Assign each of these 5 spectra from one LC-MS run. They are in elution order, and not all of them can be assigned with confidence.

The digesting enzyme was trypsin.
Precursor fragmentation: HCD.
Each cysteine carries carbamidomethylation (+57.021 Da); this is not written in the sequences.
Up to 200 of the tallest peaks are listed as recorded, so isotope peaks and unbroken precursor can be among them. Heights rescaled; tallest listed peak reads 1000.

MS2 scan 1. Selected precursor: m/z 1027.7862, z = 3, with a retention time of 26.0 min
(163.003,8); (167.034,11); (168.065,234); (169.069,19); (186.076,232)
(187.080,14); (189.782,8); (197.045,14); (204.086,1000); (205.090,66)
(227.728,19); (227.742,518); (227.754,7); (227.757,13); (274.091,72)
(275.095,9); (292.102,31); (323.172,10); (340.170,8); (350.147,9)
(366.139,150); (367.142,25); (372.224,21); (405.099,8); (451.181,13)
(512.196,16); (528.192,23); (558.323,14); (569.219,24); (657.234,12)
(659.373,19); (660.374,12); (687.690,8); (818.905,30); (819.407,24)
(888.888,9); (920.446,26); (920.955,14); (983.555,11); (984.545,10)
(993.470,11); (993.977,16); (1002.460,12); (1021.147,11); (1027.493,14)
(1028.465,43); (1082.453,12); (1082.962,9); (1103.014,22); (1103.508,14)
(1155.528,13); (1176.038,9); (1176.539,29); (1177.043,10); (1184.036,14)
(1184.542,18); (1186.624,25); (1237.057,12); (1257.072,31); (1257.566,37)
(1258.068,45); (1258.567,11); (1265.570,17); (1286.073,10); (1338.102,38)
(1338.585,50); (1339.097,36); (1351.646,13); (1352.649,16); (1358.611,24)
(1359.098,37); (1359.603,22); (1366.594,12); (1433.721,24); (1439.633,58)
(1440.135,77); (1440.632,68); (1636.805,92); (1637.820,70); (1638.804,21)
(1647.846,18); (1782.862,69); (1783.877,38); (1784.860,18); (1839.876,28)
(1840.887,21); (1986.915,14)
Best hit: YTADPNITSVGPAK plus an N-glycan near 1648 Da; its composition is open 90%
Fragment annotation: 168.065 = oxonium HexNAc-2H2O | 169.069 = oxonium HexNAc-2H2O M+1 | 186.076 = oxonium HexNAc-H2O | 187.080 = oxonium HexNAc-H2O M+1 | 204.086 = oxonium HexNAc | 205.090 = oxonium HexNAc M+1 | 366.139 = oxonium HexHexNAc | 367.142 = oxonium HexHexNAc M+1 | 372.224 = y4 | 451.181 = b4 | 512.196 = oxonium HexHexNAcFuc | 528.192 = oxonium Hex2HexNAc | 558.323 = y6 | 659.373 = y7 | 660.374 = y7 M+1 | 818.905 = Y1^2+ | 819.407 = Y1^2+ M+1 | 920.446 = Y2^2+ | 920.955 = Y2^2+ M+1 | 983.555 = y10 | 993.470 = Y2+Fuc^2+ | 993.977 = Y2+Fuc^2+ M+1 | 1433.721 = Y0 | 1636.805 = Y1 | 1637.820 = Y1 M+1 | 1782.862 = Y1+Fuc | 1783.877 = Y1+Fuc M+1 | 1839.876 = Y2 | 1840.887 = Y2 M+1

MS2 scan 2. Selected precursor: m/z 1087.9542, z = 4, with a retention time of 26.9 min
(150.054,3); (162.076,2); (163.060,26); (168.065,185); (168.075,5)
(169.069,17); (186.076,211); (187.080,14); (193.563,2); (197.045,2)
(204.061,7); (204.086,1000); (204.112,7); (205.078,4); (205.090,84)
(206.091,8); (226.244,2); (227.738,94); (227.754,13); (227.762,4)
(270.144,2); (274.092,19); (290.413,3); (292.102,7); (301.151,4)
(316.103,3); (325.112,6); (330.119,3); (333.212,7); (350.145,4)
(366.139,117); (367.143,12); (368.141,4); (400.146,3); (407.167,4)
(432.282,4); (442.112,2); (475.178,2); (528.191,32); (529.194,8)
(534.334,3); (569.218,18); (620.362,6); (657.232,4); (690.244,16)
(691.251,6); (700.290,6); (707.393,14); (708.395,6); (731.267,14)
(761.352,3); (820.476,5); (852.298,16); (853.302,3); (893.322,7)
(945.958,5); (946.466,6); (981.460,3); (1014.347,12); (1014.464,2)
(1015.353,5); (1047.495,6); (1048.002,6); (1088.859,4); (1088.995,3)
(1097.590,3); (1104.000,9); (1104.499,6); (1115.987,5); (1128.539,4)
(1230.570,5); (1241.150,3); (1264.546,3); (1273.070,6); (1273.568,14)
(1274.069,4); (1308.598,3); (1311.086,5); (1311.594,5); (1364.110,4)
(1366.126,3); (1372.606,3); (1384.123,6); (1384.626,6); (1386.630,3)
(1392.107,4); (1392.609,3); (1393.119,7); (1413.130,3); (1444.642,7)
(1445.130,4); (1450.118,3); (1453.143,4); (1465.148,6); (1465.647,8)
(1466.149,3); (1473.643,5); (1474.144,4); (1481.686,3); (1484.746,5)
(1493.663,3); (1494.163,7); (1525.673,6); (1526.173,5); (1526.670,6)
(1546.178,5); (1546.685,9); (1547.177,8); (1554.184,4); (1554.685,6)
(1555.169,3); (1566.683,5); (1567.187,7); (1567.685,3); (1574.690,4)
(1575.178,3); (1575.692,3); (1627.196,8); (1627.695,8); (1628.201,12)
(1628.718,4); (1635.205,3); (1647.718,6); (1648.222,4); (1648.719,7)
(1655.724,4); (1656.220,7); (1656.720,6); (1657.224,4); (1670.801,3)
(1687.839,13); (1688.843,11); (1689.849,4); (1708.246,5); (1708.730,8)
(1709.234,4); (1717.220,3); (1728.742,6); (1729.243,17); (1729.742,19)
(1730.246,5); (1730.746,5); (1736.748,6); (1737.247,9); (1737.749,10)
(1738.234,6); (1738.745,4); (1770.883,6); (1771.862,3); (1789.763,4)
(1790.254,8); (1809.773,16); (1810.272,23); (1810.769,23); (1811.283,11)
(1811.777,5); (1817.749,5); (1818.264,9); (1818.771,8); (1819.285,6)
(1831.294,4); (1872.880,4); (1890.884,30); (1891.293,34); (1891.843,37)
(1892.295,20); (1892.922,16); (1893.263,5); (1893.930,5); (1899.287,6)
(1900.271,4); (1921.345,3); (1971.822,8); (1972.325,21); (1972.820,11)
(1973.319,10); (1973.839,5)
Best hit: unidentified

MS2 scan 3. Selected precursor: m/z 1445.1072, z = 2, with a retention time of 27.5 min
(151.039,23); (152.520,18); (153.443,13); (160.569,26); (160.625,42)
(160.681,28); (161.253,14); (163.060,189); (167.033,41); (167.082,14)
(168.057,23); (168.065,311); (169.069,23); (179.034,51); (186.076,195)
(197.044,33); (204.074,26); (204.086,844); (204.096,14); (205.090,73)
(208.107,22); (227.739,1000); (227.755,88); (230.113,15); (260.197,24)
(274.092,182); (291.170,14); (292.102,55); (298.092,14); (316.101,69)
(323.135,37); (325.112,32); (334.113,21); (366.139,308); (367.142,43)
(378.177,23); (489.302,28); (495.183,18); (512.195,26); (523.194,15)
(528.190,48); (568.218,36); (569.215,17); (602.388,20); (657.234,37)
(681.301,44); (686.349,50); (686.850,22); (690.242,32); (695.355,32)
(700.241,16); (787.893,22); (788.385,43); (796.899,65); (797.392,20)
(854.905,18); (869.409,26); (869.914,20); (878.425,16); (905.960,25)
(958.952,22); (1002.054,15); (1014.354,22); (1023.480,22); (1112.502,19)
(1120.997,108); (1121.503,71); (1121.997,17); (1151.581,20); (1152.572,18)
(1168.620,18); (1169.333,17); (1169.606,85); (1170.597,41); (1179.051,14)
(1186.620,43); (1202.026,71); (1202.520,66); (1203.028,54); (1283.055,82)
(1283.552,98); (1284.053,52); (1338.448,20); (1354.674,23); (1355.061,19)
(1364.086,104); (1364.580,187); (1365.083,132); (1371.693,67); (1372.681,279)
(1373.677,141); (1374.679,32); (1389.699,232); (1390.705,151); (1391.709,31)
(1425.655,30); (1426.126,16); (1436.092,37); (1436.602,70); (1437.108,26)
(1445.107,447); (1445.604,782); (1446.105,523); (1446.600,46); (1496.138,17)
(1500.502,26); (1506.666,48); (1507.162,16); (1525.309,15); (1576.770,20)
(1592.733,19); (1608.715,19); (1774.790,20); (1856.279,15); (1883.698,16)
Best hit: QPNMNLTQLK with an N-glycan of about 1703 Da, composition not settled 90%
Fragment annotation: 168.065 = oxonium HexNAc-2H2O | 169.069 = oxonium HexNAc-2H2O M+1 | 186.076 = oxonium HexNAc-H2O | 204.086 = oxonium HexNAc | 205.090 = oxonium HexNAc M+1 | 208.107 = b2-H2O | 260.197 = y2 | 323.135 = b3-NH3 | 366.139 = oxonium HexHexNAc | 367.142 = oxonium HexHexNAc M+1 | 489.302 = y4 | 528.190 = oxonium Hex2HexNAc | 568.218 = b5-NH3 | 602.388 = y5 | 681.301 = b6-NH3 | 695.355 = Y1^2+ | 796.899 = Y2^2+ | 958.952 = Y4^2+ | 1023.480 = b9-NH3 | 1186.620 = Y0 | 1389.699 = Y1 | 1390.705 = Y1 M+1 | 1391.709 = Y1 M+2 | 1445.107 = precursor^2+ | 1445.604 = precursor^2+ M+1 | 1446.105 = precursor^2+ M+2 | 1446.600 = precursor^2+ M+3

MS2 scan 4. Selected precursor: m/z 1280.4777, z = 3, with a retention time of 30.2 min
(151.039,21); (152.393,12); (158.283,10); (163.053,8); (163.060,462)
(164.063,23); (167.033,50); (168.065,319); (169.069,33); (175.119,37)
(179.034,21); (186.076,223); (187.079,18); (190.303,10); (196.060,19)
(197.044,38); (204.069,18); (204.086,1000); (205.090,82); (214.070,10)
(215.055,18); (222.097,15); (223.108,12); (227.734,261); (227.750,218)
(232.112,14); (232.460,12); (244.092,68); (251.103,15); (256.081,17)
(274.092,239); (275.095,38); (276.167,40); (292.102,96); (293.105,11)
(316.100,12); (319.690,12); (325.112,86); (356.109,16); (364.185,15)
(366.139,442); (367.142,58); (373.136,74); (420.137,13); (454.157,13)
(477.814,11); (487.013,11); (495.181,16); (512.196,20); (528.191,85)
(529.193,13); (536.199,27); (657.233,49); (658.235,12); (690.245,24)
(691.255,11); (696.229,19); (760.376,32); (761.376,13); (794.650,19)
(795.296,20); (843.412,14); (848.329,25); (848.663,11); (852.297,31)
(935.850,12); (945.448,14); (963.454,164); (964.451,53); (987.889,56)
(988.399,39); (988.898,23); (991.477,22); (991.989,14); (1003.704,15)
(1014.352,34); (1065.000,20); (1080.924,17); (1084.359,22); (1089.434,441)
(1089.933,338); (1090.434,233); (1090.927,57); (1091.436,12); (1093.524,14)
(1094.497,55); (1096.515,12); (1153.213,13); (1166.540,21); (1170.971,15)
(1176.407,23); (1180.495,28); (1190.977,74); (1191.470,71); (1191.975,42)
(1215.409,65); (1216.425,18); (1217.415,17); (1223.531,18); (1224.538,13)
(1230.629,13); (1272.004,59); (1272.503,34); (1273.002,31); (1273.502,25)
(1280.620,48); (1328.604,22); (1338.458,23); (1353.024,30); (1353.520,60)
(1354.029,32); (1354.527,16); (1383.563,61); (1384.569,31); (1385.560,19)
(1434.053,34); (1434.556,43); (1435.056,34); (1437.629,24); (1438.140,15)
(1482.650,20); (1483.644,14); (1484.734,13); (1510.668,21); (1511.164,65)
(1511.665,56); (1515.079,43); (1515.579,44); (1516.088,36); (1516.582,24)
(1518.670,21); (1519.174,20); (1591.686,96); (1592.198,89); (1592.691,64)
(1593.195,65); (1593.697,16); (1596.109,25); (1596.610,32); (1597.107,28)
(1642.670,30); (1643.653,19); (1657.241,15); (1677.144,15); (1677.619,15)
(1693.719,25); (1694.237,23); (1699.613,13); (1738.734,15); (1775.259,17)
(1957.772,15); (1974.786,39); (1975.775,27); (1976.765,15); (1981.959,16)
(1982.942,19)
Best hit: DQEYCVCEMPCNLTR with an N-glycan of about 1865 Da, composition not settled 90%
Fragment annotation: 168.065 = oxonium HexNAc-2H2O | 169.069 = oxonium HexNAc-2H2O M+1 | 175.119 = y1 | 186.076 = oxonium HexNAc-H2O | 187.079 = oxonium HexNAc-H2O M+1 | 204.086 = oxonium HexNAc | 205.090 = oxonium HexNAc M+1 | 244.092 = b2 | 276.167 = y2 | 356.109 = b3-NH3 | 366.139 = oxonium HexHexNAc | 367.142 = oxonium HexHexNAc M+1 | 373.136 = b3 | 420.137 = internal CVC | 528.191 = oxonium Hex2HexNAc | 529.193 = oxonium Hex2HexNAc M+1 | 536.199 = b4 | 696.229 = b5 | 760.376 = y6 | 761.376 = y6 M+1 | 795.296 = b6 | 848.329 = Y3^3+ | 848.663 = Y3^3+ M+1 | 987.889 = Y0^2+ | 988.399 = Y0^2+ M+1 | 988.898 = Y0^2+ M+2 | 1089.434 = Y1^2+ | 1089.933 = Y1^2+ M+1 | 1090.434 = Y1^2+ M+2 | 1090.927 = Y1^2+ M+3 | 1180.495 = y9 | 1190.977 = Y2^2+ | 1191.470 = Y2^2+ M+1 | 1191.975 = Y2^2+ M+2 | 1215.409 = b9 | 1272.004 = Y3^2+ | 1272.503 = Y3^2+ M+1 | 1273.002 = Y3^2+ M+2 | 1273.502 = Y3^2+ M+3 | 1353.024 = Y4^2+ | 1353.520 = Y4^2+ M+1 | 1354.029 = Y4^2+ M+2 | 1354.527 = Y4^2+ M+3 | 1434.053 = Y5^2+ | 1434.556 = Y5^2+ M+1 | 1435.056 = Y5^2+ M+2 | 1699.613 = b13 | 1974.786 = Y0 | 1975.775 = Y0 M+1 | 1976.765 = Y0 M+2

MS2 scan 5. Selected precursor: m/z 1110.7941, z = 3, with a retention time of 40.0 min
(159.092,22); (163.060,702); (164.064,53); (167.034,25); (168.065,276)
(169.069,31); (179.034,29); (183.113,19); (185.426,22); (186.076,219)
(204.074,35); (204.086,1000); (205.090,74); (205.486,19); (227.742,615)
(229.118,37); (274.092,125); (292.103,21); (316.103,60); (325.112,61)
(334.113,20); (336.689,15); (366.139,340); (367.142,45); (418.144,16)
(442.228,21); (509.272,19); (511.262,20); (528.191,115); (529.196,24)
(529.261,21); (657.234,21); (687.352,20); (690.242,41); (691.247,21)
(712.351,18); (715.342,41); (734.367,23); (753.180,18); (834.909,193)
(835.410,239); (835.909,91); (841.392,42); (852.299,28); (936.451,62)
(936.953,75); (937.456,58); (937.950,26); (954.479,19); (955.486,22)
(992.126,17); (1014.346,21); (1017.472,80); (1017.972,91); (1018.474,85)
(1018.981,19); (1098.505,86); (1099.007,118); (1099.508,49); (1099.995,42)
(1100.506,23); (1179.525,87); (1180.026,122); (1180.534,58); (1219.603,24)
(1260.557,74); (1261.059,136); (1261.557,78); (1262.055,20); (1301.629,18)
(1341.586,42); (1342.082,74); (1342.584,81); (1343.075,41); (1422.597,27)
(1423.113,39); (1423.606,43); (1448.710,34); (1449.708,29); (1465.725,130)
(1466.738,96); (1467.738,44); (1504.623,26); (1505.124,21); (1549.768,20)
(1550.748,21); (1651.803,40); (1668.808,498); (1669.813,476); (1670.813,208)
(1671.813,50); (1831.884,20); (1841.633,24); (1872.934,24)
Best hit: IDVNSWIENFTK with an N-glycan of about 1865 Da, composition not settled 90%
Fragment annotation: 159.092 = W immonium | 168.065 = oxonium HexNAc-2H2O | 169.069 = oxonium HexNAc-2H2O M+1 | 186.076 = oxonium HexNAc-H2O | 204.086 = oxonium HexNAc | 205.090 = oxonium HexNAc M+1 | 229.118 = b2 | 366.139 = oxonium HexHexNAc | 367.142 = oxonium HexHexNAc M+1 | 442.228 = b4 | 509.272 = y4 | 528.191 = oxonium Hex2HexNAc | 529.196 = oxonium Hex2HexNAc M+1 | 529.261 = b5 | 715.342 = b6 | 734.367 = y6-NH3 | 834.909 = Y1^2+ | 835.410 = Y1^2+ M+1 | 835.909 = Y1^2+ M+2 | 936.451 = Y2^2+ | 936.953 = Y2^2+ M+1 | 937.456 = Y2^2+ M+2 | 1017.472 = Y3^2+ | 1017.972 = Y3^2+ M+1 | 1018.474 = Y3^2+ M+2 | 1018.981 = Y3^2+ M+3 | 1098.505 = Y4^2+ | 1099.007 = Y4^2+ M+1 | 1099.508 = Y4^2+ M+2 | 1179.525 = Y5^2+ | 1180.026 = Y5^2+ M+1 | 1180.534 = Y5^2+ M+2 | 1219.603 = y10-H2O | 1465.725 = Y0 | 1466.738 = Y0 M+1 | 1467.738 = Y0 M+2 | 1668.808 = Y1 | 1669.813 = Y1 M+1 | 1670.813 = Y1 M+2 | 1671.813 = Y1 M+3